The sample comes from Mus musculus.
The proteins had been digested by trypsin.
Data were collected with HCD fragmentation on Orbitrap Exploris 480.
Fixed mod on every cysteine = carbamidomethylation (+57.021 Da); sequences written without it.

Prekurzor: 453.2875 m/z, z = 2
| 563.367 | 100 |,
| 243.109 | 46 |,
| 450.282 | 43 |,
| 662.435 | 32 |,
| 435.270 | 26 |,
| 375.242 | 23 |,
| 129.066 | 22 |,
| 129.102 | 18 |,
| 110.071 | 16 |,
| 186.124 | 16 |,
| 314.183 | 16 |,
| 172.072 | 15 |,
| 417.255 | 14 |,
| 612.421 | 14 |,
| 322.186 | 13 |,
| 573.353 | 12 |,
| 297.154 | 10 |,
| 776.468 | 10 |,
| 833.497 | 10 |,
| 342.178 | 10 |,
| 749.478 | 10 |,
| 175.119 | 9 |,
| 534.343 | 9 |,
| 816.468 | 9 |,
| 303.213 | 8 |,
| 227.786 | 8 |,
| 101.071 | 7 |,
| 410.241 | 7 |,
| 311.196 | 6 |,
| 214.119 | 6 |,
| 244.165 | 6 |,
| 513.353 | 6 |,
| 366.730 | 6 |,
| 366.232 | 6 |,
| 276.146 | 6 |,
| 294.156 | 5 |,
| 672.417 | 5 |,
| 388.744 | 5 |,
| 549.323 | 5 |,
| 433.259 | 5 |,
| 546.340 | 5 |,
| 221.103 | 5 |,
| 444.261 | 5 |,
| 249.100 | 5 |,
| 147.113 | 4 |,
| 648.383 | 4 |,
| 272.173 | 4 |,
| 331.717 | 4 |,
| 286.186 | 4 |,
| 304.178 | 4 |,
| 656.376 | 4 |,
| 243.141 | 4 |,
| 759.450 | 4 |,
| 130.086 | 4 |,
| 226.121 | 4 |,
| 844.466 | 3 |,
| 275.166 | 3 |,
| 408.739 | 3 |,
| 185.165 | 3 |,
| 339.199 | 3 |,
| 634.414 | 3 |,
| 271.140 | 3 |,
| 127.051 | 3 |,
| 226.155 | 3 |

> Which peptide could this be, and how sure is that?
GVHVRIPK (0.99)

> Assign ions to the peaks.
110.071	imm(H)
129.102	a2
130.086	y1-NH3
147.113	y1
226.155	y2-H2O
244.165	y2
275.166	b5²⁺
276.146	b3-H2O
294.156	b3
366.730	y6-NH3²⁺
375.242	y6²⁺
513.353	y4
549.323	b5
612.421	y5
749.478	y6
759.450	b7

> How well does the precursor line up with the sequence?
Theoretical m/z = 453.2876, thus error = -0.2 ppm.

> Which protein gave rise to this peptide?
Creatine kinase S-type, mitochondrial (Ckmt2, Q6P8J7), residues 328 to 335.